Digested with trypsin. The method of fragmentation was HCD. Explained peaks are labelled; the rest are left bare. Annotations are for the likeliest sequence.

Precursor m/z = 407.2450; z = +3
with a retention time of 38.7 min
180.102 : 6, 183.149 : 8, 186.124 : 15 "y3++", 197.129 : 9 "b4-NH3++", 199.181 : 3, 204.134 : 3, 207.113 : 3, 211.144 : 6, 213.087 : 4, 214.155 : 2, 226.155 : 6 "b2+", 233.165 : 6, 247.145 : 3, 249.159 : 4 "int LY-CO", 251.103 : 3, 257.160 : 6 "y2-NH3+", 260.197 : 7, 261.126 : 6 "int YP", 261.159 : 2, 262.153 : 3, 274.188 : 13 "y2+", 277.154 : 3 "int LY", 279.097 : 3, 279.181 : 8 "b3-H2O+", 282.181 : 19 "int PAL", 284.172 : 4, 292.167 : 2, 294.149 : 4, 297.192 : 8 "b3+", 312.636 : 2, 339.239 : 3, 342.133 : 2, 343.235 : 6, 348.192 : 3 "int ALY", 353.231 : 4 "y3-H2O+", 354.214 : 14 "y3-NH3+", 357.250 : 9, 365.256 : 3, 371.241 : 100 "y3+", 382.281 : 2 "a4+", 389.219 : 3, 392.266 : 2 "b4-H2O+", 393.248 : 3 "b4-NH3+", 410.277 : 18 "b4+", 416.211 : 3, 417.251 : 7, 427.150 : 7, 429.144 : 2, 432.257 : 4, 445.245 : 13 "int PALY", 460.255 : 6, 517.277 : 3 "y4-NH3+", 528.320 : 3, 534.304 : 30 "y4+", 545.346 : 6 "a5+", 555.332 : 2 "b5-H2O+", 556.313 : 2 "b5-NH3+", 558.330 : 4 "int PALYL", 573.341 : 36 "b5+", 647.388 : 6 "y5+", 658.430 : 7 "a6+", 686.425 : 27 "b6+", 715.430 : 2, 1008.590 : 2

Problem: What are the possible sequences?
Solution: KPALYLYPVR
Match confidence: very strong